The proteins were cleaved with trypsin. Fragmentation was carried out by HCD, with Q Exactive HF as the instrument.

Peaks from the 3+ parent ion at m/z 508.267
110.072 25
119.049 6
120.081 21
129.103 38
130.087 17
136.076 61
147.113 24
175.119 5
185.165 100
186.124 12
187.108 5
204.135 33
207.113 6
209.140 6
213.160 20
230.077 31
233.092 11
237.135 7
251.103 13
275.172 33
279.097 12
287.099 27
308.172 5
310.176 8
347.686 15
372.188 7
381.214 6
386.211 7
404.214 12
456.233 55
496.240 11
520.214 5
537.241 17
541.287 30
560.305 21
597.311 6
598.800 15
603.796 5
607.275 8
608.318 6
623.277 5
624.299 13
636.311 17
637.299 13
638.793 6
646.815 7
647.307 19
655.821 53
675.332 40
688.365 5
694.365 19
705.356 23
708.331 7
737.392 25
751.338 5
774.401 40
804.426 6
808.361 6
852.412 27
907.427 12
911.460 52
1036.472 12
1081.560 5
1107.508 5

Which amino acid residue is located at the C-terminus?
K, that is, lysine.

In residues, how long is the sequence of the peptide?
The peptide has 15 residues.

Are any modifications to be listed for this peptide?
No reportable modification.

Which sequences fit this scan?
#1 LVNDGIHVDGVEAGK - 0.99

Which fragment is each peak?
imm. H at 110.07; y1-H2O at 129.10; y1-NH3 at 130.09; y1 at 147.11; a2 at 185.17; y2-H2O at 186.12; y2-NH3 at 187.11; y2 at 204.14; internal HV-CO at 209.14; b2 at 213.16; internal ND at 230.08; internal HV at 237.14; y3 at 275.17; internal NDG at 287.10; internal GIH at 308.17; b3-NH3 at 310.18; y4 at 404.21; y9++ at 456.23; y11++ at 541.29; y6 at 560.31; y12++ at 598.80; y13-H2O++ at 646.82; y13-NH3++ at 647.31; y13++ at 655.82; y7 at 675.33; y14++ at 705.36; y8 at 774.40; y9 at 911.46; y11 at 1081.56
Probable co-eluting peptide: YDLQDAYK [z=2] - b2 at 279.10; y3 at 381.21; y4 at 496.24; y5 at 624.30; y7 at 852.41